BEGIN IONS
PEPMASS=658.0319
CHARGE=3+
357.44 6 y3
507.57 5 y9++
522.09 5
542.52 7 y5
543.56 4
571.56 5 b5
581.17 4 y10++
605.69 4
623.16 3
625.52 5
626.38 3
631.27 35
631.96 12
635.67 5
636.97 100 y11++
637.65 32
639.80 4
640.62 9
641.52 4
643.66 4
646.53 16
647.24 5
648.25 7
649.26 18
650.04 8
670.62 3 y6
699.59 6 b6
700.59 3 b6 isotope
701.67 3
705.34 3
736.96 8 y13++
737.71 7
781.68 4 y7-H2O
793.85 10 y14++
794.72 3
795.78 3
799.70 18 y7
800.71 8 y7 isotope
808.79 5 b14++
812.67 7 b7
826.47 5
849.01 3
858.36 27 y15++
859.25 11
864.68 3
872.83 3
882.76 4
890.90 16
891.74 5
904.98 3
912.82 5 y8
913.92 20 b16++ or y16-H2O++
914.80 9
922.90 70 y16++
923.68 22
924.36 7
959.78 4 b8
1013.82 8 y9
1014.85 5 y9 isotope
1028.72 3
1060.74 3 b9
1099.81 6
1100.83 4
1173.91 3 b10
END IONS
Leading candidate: KEEIAQLM[Oxidation]TLEQGKPLK
Posterior probability: 99%
Formula: C86H150N22O28S; Matched intensity: 53%; Bond coverage: 13 of 16; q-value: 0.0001; Measured neutral mass: 1971.074 Da; Residues whose order the peaks leave open: G13-K14, P15-K17

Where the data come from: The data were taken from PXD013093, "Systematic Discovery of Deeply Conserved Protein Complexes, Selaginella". The sample is from Selaginella moellendorffii. Sample conditions: run type: fraction series; material: green tissue; extract: native protein extract, size exclusion chromatography; fraction: SEC fraction 20. Protease for the digest: trypsin. Instrument | Orbitrap Fusion Lumos. Fragment masses are of low resolution, good to about 0.5 m/z.